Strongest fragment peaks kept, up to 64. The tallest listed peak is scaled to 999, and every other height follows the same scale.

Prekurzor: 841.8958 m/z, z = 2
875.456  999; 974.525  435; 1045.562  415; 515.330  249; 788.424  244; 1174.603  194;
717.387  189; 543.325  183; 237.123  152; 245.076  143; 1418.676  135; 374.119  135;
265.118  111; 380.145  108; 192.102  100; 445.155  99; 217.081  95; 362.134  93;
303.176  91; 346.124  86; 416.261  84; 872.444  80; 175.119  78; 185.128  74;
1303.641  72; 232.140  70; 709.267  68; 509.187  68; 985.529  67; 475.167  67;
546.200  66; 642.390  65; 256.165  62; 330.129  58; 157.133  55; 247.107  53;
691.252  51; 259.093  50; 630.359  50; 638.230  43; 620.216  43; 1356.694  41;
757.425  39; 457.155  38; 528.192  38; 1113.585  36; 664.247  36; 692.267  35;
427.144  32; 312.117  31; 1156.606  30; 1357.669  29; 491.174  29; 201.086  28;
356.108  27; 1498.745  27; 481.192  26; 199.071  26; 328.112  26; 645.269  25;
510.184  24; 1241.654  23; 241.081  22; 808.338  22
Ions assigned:
m/z 157.133: LA-CO internal
m/z 175.119: y1
m/z 185.128: LA internal
m/z 199.071: TD-H2O internal
m/z 201.086: EA internal
m/z 217.081: TD internal
m/z 232.140: y2
m/z 237.123: a2
m/z 241.081: EE-H2O internal
m/z 245.076: DE internal
m/z 247.107: b2-H2O
m/z 259.093: EE internal
m/z 265.118: b2
m/z 303.176: y3
m/z 312.117: EEA-H2O internal
m/z 328.112: TDE-H2O internal
m/z 330.129: EEA internal
m/z 346.124: TDE internal
m/z 356.108: DEE-H2O internal
m/z 362.134: b3-H2O
m/z 374.119: DEE internal
m/z 380.145: b3
m/z 416.261: y4
m/z 445.155: DEEA internal
m/z 475.167: TDEE internal
m/z 481.192: a4
m/z 491.174: b4-H2O
m/z 509.187: b4
m/z 515.330: y5
m/z 620.216: b5-H2O
m/z 630.359: y6
m/z 638.230: b5
m/z 691.252: b6-H2O
m/z 709.267: b6
m/z 717.387: y7
m/z 788.424: y8
m/z 808.338: b7
m/z 875.456: y9
m/z 974.525: y10
m/z 1045.562: y11
m/z 1174.603: y12
m/z 1303.641: y13
m/z 1418.676: y14
Peptide: YTDEEAVSASDVLAGR (prob. 99%)
Precursor error: -1.5 ppm | Share of listed intensity explained: 83% | Backbone bonds with an ion: 14 of 15 | Protein: Outer membrane porin (SPO3430, Q5LMY2) | Residues: 268-283 | Precursor neutral mass: 1681.777 Da | Order not shown by the fragments: Y1-T2

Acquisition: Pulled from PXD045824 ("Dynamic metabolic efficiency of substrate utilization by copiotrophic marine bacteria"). Species listed for the study: Alteromonas macleodii and Ruegeria pomeroyi DSS-3. Cleavage enzyme: trypsin. MS used: Orbitrap Fusion.